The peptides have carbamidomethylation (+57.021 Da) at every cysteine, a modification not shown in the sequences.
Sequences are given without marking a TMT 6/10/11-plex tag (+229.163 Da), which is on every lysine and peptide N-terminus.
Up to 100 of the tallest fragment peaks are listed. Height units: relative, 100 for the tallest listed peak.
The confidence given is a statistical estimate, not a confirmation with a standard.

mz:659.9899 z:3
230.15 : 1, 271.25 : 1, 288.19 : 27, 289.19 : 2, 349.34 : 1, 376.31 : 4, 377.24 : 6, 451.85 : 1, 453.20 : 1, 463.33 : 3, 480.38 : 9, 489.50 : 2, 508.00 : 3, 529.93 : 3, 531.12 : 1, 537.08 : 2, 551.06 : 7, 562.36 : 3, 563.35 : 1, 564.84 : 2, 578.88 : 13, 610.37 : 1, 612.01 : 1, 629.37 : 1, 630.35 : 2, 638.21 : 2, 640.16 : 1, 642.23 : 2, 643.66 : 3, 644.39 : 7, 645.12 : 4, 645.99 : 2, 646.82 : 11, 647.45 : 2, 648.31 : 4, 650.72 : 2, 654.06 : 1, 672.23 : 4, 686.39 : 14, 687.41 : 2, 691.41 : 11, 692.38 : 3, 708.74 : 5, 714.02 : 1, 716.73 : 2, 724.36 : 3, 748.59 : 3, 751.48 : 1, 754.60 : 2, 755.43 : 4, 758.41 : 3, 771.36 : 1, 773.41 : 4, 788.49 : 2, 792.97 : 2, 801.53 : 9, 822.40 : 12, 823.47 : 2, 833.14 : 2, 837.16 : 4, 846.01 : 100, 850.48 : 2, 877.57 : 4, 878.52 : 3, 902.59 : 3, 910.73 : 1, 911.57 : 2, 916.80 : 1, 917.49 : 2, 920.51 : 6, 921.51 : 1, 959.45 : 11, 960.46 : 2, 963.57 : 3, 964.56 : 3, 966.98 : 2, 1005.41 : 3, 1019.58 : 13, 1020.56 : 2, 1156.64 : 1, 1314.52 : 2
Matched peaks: 288.19 is y2; 377.24 is b1; 480.38 is y7(2+); 529.93 is y8(2+); 578.88 is b8(2+); 644.39 is b9(2+); 646.82 is y10(2+); 686.39 is b4; 687.41 is b4 13C; 691.41 is y5; 692.38 is y5 13C; 724.36 is b10(2+); 755.43 is b5-H2O; 773.41 is b5; 801.53 is y13(2+); 822.40 is y6; 823.47 is y6 13C; 846.01 is b12(2+); 920.51 is b6; 921.51 is b6 13C; 959.45 is y7; 960.46 is y7 13C; 1019.58 is b7; 1020.56 is b7 13C; 1156.64 is b8
First choice: FPPDSFVHMCQDLR
Confidence: confident, 99%
Modified residues: only the fixed ones | Chemical formula: C85[13C]4H133N22[15N]O24S2 | Calculated mass: 1976.9440 Da | Share of listed intensity explained: 68% | Bond coverage: 9 of 13 | Precursor neutral mass: 1976.948 Da

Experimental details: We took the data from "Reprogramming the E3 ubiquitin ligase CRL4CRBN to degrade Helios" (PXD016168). Sample species: Homo sapiens. Sample conditions: run type: fraction series; strain: Jurkat; material: cells; health: T-cell acute lymphoblastic leukemia cell line; time: 4 hours; tmt channels: vehicle (DMSO) x3, ALV1 1 µM, ALV2 1 µM; fraction: 7. The proteins were cleaved with trypsin. Instrument: Orbitrap Fusion Lumos; fragmentation: CID. Fragment masses are of low resolution, good to about 0.5 m/z.